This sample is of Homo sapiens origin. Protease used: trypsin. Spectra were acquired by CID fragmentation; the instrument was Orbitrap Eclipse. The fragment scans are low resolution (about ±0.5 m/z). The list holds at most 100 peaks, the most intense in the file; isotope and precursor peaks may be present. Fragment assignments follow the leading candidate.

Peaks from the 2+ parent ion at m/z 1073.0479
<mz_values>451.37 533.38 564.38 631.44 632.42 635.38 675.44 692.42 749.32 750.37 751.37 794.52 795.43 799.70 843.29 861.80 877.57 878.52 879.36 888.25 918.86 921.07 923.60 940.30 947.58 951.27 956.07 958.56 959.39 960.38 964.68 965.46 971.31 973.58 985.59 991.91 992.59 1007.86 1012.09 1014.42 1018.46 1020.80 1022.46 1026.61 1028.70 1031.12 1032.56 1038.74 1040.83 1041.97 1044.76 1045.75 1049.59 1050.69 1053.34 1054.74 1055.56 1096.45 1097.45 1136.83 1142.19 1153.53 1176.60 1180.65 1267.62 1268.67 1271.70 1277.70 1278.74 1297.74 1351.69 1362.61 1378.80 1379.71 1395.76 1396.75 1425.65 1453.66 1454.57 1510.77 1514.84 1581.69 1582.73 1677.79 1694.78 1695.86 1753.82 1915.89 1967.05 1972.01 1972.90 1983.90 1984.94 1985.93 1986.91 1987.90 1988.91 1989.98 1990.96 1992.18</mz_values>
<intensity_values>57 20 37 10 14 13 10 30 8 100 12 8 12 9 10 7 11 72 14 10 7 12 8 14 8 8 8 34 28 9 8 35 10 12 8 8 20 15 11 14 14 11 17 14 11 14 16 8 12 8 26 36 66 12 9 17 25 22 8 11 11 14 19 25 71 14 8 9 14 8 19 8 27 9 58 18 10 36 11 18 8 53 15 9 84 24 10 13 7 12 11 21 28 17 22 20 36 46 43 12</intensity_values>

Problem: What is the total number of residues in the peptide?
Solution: Length: 13 residues.

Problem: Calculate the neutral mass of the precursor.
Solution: M = (m/z − 1.00728) × 2 = 2144.081 Da.

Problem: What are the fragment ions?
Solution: 451.37 y1 | 564.38 y2 | 692.42 y3 | 878.52 y4 | 992.59 y5 | 1049.59 y6 | 1180.65 y7 | 1267.62 y8 | 1395.76 y9 | 1510.77 y10 | 1753.82 y12 | 877.57 y12++ | 635.38 b3 | 750.37 b4 | 965.46 b6 | 1096.45 b7 | 1153.53 b8 | 1453.66 b10 | 1581.69 b11 | 1694.78 b12 | 675.44 y3-NH3 | 1032.56 y6-NH3 | 1677.79 b12-NH3 | 1425.65 a10 | 751.37 b4 M+1 | 879.36 y4 M+1 | 1050.69 y6 M+1 | 1097.45 b7 M+1 | 1268.67 y8 M+1 | 1396.75 y9 M+1 | 1454.57 b10 M+1 | 1582.73 b11 M+1 | 1695.86 b12 M+1

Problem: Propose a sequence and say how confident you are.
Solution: [+304.2071]-SNEDQSMGNWQIK[+304.2071]
Estimated probability: 99%

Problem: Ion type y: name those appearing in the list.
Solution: y1, y2, y3, y4, y5, y6, y7, y8, y9, y10 and y12.